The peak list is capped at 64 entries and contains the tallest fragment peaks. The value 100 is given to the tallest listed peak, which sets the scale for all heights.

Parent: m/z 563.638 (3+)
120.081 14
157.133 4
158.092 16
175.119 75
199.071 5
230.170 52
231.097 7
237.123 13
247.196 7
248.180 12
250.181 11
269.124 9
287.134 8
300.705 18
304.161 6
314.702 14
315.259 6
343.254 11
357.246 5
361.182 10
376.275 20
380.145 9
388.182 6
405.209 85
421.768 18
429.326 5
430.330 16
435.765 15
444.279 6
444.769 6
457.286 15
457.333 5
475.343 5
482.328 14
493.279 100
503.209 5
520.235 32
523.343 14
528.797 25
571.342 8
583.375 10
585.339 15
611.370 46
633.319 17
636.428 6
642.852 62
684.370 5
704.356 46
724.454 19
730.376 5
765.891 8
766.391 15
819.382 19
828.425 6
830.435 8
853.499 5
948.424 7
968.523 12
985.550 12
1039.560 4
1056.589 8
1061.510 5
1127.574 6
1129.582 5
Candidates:
1. (+229.16)-IRELEDALDTER (very high)
PTMs: a TMT 6/10/11-plex tag on the N-terminus | Monoisotopic mass: 1687.8944 Da | Bonds covered: 11 of 11 | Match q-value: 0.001 | Observed mass: 1687.892 Da | Residues whose order the peaks leave open: none
Identified fragments:
120.081 14 n/a
157.133 4 n/a
158.092 16 y1-NH3+
175.119 75 y1+
199.071 5 n/a
230.170 52 whole tag
231.097 7 internal TE
237.123 13 n/a
247.196 7 n/a
248.180 12 n/a
250.181 11 b2++
269.124 9 n/a
287.134 8 y2-NH3+
300.705 18 n/a
304.161 6 y2+
314.702 14 b3++
315.259 6 a1+
343.254 11 b1+
357.246 5 n/a
361.182 10 n/a
376.275 20 n/a
380.145 9 n/a
388.182 6 y3-NH3+
405.209 85 y3+
421.768 18 n/a
429.326 5 n/a
430.330 16 n/a
435.765 15 b5++
444.279 6 n/a
444.769 6 n/a
457.286 15 n/a
457.333 5 n/a
475.343 5 n/a
482.328 14 b2-NH3+
493.279 100 b6++
503.209 5 y4-NH3+
520.235 32 y4+
523.343 14 n/a
528.797 25 b7++
571.342 8 n/a
583.375 10 n/a
585.339 15 b8++
611.370 46 b3-NH3+
633.319 17 y5+
636.428 6 n/a
642.852 62 b9++
684.370 5 b10-H2O++
704.356 46 y6+
724.454 19 b4-NH3+
730.376 5 n/a
765.891 8 n/a
766.391 15 n/a
819.382 19 y7+
828.425 6 n/a
830.435 8 n/a
853.499 5 b5-NH3+
948.424 7 y8+
968.523 12 b6-NH3+
985.550 12 b6+
1039.560 4 b7-NH3+
1056.589 8 b7+
1061.510 5 y9+
1127.574 6 n/a
1129.582 5 n/a

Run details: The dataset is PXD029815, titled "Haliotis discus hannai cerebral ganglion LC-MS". Sample source (organism): Haliotis discus hannai. Conditions of this sample: run type: fraction series; material: cerebral ganglion; time of day: 00:00 (group D) and 12:00 (group L) mixed in TMT set. Proteolysis: trypsin. The spectra come from LTQ FT, and fragmentation was by HCD.